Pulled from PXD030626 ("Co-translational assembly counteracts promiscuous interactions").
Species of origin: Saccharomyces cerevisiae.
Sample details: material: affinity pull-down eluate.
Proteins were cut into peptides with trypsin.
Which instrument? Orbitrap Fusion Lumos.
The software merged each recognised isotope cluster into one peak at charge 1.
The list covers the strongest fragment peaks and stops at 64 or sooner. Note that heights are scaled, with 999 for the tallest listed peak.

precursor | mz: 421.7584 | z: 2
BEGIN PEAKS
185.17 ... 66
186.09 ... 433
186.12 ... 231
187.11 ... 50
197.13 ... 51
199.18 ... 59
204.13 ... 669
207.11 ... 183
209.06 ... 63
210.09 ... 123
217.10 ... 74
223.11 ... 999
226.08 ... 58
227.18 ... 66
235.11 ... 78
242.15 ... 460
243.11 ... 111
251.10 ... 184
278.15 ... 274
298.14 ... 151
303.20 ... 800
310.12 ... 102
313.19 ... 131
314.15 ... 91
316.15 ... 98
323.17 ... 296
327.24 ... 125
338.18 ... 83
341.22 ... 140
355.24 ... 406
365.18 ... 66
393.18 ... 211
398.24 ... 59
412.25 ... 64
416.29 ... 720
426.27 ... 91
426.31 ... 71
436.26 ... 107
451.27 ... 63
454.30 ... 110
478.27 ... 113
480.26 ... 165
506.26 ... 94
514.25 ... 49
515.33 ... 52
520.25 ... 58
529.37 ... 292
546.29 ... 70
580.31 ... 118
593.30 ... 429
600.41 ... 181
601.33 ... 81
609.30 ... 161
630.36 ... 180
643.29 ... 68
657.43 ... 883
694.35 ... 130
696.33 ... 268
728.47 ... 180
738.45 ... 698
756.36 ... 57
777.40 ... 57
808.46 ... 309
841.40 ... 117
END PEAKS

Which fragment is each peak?
m/z 204.13: y2
m/z 303.20: y3
m/z 416.29: y4
m/z 529.37: y5
m/z 600.41: y6
m/z 657.43: y7
m/z 728.47: y8
m/z 186.09: b2
m/z 243.11: b3
m/z 314.15: b4
m/z 186.12: y2-H2O
m/z 187.11: y2-NH3
m/z 226.08: b3-NH3
m/z 242.15: GAI internal
m/z 313.19: AGAI internal
m/z 355.24: GAII internal

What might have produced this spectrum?
NAGAIIVGK
Estimated probability: 99%
Other possibilities: n/a

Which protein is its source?
Urea amidolyase (DUR1,2, P32528), residues 120 to 128.